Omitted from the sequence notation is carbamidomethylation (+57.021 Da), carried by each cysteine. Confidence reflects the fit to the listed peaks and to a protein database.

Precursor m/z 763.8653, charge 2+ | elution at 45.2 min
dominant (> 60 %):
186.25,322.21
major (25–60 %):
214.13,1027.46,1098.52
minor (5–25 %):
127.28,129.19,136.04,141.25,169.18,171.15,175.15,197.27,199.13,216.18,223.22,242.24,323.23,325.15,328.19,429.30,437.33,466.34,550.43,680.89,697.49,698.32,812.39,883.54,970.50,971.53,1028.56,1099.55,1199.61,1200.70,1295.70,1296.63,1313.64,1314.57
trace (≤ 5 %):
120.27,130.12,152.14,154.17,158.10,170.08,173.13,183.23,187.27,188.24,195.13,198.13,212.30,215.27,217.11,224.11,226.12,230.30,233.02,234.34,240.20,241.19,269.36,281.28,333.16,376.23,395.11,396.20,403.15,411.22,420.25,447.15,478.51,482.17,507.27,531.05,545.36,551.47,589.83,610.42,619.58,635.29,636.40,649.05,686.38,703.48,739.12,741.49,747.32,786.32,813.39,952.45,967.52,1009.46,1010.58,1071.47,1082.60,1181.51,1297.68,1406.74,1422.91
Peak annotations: 322.21: y2; 186.25: a2; 1027.46: y9; 1098.52: y10; 214.13: b2; 697.49: y5; 1028.56: y9 M+1; 429.30: b4; 175.15: y1; 883.54: y7; 328.19: b3; 1199.61: y11; 812.39: y6; 550.43: y4; 1313.64: y12; 1099.55: y10 M+1; 1295.70: y12-H2O; 437.33: y3; 197.27: b2-NH3; 1200.70: y11 M+1; 420.25: y3-NH3; 1009.46: y9-H2O; 482.17: b5-H2O; 411.22: b4-H2O; 1181.51: y11-H2O; 551.47: y4 M+1; 158.10: y1-NH3
Assignment: NVNTASGADFIDFR
How sure: 0.95
Other contenders: none found
Modified residues: none
Chemical formula: C66H99N19O23
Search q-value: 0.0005

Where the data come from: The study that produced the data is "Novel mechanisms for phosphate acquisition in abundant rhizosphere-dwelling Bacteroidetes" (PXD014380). Organism: Flavobacterium sp. 316. Cultures in Minimal A medium (glucose) with 1.4 mM or 50 µM KH2PO4, harvested mid-exponential (~18 h); tryptic peptides, nanoLC reversed phase C18 (PepMap), Orbitrap Fusion, HCD with ion trap MS2, label-free quantification (MaxQuant). The sample: strain: DSM2064 (UW101); treatment: phosphate replete; dose: 1.4 mM KH2PO4; medium: Minimal A medium with glucose. Protease for the digest: trypsin. The measurements were made on Orbitrap Fusion ETD. Expect fragment mass errors of up to 0.5 m/z.